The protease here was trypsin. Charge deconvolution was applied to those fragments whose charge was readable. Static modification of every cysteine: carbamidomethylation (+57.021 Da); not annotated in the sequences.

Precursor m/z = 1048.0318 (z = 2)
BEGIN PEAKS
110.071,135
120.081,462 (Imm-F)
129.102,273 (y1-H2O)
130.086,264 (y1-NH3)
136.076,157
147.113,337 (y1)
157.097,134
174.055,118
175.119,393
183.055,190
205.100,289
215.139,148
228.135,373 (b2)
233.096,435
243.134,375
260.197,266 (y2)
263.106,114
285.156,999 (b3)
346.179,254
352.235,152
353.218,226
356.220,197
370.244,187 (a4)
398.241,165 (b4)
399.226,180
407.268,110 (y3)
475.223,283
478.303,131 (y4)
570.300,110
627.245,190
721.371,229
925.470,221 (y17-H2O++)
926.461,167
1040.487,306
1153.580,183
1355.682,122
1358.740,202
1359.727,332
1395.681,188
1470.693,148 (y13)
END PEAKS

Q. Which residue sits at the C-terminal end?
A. Lysine, i.e. K.

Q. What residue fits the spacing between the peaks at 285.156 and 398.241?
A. Here the gap is 113.085, a match for leucine or isoleucine (L/I) with its residue mass of 113.084.

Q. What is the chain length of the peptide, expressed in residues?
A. 19 residues.

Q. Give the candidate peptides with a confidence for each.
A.
1. LNGILNDGAAEECFLAFLK: confident, 99%

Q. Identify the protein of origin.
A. Rac GTPase-activating protein 1 (LOC118269484, A0A9R0EK64, Spodoptera frugiperda), residues 26 to 44.

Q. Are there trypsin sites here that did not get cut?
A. There are none.

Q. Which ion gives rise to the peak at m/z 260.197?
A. m/z 260.197 is identified as y2, representing the last 2 residues (LK), charge 1+.

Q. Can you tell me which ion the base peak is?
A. m/z 285.156 is due to b3, that is, the first 3 residues (LNG), charge 1+.